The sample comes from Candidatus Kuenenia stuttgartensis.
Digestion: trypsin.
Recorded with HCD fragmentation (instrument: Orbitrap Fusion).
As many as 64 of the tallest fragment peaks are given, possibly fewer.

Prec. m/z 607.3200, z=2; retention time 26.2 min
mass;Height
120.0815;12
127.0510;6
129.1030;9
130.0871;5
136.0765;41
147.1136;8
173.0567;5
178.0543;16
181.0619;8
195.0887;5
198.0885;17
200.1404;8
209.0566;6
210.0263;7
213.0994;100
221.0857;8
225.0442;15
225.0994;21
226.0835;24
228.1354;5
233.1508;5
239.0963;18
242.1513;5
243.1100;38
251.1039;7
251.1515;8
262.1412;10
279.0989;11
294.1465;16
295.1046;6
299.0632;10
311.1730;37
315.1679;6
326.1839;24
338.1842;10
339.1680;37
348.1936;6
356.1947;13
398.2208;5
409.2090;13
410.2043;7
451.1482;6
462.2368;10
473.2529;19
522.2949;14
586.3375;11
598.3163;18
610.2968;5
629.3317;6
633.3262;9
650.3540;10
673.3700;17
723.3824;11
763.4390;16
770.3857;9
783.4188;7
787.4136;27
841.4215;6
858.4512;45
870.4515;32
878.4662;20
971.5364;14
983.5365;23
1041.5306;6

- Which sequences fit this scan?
  QNIANSLFIHG
Reliability: 99%

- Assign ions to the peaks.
    213.0994 y2
  858.4512 y8
  243.1100 b2
  339.1680 b3-NH3
  870.4515 b8-H2O
  787.4136 y7
  326.1839 y3
  226.0835 b2-NH3
  983.5365 b9-H2O
  225.0994 b2-H2O
  473.2529 y4
  598.3163 precursor-H2O(2+)
  673.3700 y6
  971.5364 y9
  356.1947 b3
  120.0815 imm F
  723.3824 b7-H2O
  586.3375 y5
  462.2368 internal NSLF
  338.1842 b3-H2O
  770.3857 y7-NH3
  200.1404 internal NI-CO
  251.1515 internal IH
  410.2043 b4-NH3
  315.1679 internal NSL
  841.4215 y8-NH3
  348.1936 internal SLF
  610.2968 b6-H2O
  195.0887 y2-H2O
  228.1354 internal NI
  398.2208 internal FIH

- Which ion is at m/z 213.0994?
  m/z 213.0994 is labelled y2, which refers to the last 2 residues (HG), charge 1+.

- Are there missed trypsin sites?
  Zero.